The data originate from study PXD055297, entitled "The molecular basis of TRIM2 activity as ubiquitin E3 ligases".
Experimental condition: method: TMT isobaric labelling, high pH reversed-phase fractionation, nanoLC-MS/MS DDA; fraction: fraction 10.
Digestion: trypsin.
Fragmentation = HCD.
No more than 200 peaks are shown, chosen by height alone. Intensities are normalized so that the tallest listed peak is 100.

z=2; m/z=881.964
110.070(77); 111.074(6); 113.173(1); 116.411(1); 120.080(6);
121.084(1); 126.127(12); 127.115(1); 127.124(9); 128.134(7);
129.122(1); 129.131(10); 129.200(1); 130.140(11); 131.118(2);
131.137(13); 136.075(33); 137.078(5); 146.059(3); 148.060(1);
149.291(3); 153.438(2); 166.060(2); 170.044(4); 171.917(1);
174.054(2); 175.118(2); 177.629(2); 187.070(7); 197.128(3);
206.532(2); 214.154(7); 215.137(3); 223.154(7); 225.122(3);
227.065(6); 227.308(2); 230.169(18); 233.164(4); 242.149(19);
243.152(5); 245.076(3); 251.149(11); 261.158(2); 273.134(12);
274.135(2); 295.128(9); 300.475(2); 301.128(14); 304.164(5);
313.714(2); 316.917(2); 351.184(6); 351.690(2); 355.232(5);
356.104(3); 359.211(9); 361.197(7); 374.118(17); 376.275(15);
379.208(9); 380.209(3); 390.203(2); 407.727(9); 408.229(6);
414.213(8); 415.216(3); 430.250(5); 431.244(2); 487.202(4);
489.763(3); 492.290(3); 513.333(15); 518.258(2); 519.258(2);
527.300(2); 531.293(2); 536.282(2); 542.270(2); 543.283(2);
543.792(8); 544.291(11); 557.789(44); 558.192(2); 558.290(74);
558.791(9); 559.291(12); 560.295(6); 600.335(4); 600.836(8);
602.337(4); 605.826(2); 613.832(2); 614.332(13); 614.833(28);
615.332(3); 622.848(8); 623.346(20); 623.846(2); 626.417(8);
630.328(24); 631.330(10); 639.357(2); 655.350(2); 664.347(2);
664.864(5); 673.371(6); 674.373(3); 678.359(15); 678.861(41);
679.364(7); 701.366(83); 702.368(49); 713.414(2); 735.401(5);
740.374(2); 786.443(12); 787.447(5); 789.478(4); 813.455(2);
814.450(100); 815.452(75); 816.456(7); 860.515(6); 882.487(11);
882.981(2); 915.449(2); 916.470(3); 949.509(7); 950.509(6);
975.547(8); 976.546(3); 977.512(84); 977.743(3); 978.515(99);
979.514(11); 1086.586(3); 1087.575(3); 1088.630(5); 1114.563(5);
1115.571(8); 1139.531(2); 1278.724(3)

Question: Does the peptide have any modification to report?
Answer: Yes, this peptide carries a TMT 6/10/11-plex tag on the N-terminus.

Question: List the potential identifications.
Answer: [+229.1629]-EAEAAIYHLQLFE - confident, 99%

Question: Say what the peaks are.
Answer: 148.060 y(1) | 295.128 y(2) | 359.211 b(1) | 430.250 b(2) | 630.328 b(4) | 701.366 b(5) | 814.450 b(6) | 977.512 b(7) | 1114.563 b(8) | 557.789 b(8)^2+ | 614.332 b(9)^2+ | 678.359 b(10)^2+ | 390.203 y(3)-H2O | 518.258 y(4)-H2O | 531.293 a(3) | 602.337 a(4) | 673.371 a(5) | 214.154 internal LQ-CO | 223.154 internal HL-CO | 233.164 internal LF-CO | 242.149 internal LQ | 251.149 internal HL | 261.158 internal LF | 273.134 internal YH-CO | 301.128 internal YH | 355.232 internal LQL | 379.208 internal HLQ | 414.213 internal IYH | 492.290 internal HLQL | 527.300 internal IYHL | 542.270 internal YHLQ | 110.070 immonium H | 120.080 immonium F | 136.075 immonium Y | 230.169 whole tag | 126.127 tag reporter | 127.124 tag reporter | 128.134 tag reporter | 129.131 tag reporter | 130.140 tag reporter | 131.137 tag reporter | 111.074 immonium H iso1 | 121.084 immonium F iso1 | 137.078 immonium Y iso1 | 243.152 internal LQ iso1 | 274.135 internal YH-CO iso1 | 380.209 internal HLQ iso1 | 415.216 internal IYH iso1 | 631.330 b(4) iso1 | 674.373 a(5) iso1 | 702.368 b(5) iso1 | 815.452 b(6) iso1 | 816.456 b(6) iso2 | 978.515 b(7) iso1 | 979.514 b(7) iso2

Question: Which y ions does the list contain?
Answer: y1 and y2.

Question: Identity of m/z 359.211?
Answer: Assignment for m/z 359.211: b(1), i.e. the first residue (E), charge 1+.

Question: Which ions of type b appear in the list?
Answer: b1, b2, b4, b5, b6, b7, b8, b9 and b10.

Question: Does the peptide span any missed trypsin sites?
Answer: None were missed.